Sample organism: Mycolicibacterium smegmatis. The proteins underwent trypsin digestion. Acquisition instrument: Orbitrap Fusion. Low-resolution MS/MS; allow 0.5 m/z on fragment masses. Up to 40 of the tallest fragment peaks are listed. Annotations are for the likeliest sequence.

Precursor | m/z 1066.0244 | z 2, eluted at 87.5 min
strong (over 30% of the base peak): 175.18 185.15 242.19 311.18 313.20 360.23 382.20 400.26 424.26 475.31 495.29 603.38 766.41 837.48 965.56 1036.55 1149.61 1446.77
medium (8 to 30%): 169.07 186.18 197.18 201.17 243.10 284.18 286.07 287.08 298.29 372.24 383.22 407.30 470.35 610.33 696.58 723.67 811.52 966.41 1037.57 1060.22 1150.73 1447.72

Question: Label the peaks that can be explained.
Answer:
y1+: 175.18
y4+: 360.23
y5+: 475.31
y6+: 603.38
y7+: 766.41
y8+: 837.48
y9+: 965.56
y10+: 1036.55
y11+: 1149.61
y14+: 1446.77
b3+: 242.19
b4+: 313.20
b5+: 400.26
b5-H2O+: 382.20
b6-H2O+: 495.29
a5+: 372.24
y9+ isotope: 966.41
y10+ isotope: 1037.57
y11+ isotope: 1150.73
y14+ isotope: 1447.72

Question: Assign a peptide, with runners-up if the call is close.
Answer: GALASIGDPAELAQAYQDGGAR, probability 99%